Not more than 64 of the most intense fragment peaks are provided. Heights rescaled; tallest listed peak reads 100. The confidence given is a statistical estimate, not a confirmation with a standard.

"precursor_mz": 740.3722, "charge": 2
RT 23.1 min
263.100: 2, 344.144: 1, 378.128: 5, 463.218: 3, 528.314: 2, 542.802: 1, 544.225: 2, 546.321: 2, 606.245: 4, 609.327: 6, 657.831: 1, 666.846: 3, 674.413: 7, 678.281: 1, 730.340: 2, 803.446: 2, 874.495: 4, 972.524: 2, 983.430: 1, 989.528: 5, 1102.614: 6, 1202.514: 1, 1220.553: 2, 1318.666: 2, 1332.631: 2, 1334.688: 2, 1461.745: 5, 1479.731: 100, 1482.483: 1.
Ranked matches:
* FDDLDAEKQSALK (confidence 99%)
Modifications: none; Elemental formula: C64H102N16O24; Share of listed intensity explained: 86%; Bond coverage: 8 of 12; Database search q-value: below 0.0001; Protein: Nitric oxide reductase, NorZ apoprotein (SAMN05444388_105159, A0A1M5NX69); Position in protein: 108-120
Matched peaks: 263.100 (b_2), 344.144 (int DDL), 378.128 (b_3), 528.314 (y_5-H2O), 542.802 (y_10-H2O^2+), 546.321 (y_5), 606.245 (b_5), 609.327 (y_11^2+), 657.831 (y_12-H2O^2+), 666.846 (y_12^2+), 674.413 (y_6), 874.495 (y_8), 989.528 (y_9), 1102.614 (y_10), 1202.514 (b_11-H2O), 1220.553 (b_11), 1479.731 (parent)

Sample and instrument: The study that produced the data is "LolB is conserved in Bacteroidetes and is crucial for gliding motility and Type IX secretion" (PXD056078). Sample: Flavobacterium johnsoniae. Peptides were generated by digestion with trypsin. These spectra were measured on timsTOF Pro.